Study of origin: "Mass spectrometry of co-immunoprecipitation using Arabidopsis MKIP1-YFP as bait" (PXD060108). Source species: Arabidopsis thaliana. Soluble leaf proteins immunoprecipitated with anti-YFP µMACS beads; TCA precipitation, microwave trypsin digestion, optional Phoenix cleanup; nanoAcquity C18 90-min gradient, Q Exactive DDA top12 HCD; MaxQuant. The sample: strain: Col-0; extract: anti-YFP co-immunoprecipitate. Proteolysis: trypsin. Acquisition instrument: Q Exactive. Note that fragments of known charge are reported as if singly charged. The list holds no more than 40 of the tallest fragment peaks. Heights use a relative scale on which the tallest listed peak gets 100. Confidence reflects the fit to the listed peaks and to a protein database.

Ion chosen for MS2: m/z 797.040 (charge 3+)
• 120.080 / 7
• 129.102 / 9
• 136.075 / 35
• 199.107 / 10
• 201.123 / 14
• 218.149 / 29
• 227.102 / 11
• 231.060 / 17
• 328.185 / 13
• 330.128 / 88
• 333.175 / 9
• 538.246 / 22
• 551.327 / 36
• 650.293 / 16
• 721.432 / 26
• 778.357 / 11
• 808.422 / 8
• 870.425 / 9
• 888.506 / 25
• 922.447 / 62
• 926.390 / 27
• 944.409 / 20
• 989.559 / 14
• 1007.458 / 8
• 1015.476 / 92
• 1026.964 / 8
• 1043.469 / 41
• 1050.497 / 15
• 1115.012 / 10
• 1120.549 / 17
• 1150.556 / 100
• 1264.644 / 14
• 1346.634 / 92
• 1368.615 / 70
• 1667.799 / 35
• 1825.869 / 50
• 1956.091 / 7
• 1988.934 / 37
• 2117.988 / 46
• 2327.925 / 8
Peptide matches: unidentified
Precursor neutral mass: 2388.098 Da